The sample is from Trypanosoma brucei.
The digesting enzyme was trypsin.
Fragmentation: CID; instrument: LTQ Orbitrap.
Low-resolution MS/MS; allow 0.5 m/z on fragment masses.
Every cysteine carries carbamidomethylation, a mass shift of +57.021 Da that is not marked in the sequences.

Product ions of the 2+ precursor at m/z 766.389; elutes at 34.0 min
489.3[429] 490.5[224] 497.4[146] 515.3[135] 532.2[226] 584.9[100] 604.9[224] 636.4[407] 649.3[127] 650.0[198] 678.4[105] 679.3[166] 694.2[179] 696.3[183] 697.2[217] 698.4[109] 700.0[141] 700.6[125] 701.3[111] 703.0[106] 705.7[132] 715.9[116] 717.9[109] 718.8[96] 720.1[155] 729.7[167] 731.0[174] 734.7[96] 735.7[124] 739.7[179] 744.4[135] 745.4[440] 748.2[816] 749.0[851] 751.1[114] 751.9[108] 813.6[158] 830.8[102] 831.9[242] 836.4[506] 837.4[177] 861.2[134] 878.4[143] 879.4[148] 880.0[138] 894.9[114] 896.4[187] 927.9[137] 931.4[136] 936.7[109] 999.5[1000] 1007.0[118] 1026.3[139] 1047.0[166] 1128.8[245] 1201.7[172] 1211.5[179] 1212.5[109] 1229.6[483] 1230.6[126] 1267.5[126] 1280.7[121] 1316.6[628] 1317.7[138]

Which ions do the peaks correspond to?
489.3 y(5), 515.3 b(5)-H2O, 636.4 y(6), 678.4 b(6)-H2O, 679.3 b(6)-NH3, 696.3 b(6), 715.9 y(13)^2, 836.4 y(8), 837.4 y(8) M+1, 878.4 b(8)-H2O, 879.4 b(8)-NH3, 896.4 b(8), 999.5 y(9), 1128.8 y(10), 1229.6 y(11) or b(11), 1316.6 y(12), 1317.7 y(12) M+1

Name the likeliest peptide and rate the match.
{"TNSTEYSIFSVGVK": "99%"}

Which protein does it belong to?
Translation initiation factor, putative (Tb05.26K5.1010, Q57ZT3), residues 409 to 422.

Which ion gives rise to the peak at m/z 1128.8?
The annotation at m/z 1128.8 is y(10), which stands for the last 10 residues (EYSIFSVGVK), charge 1+.

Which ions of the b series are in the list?
b6 and b8.

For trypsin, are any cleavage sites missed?
No.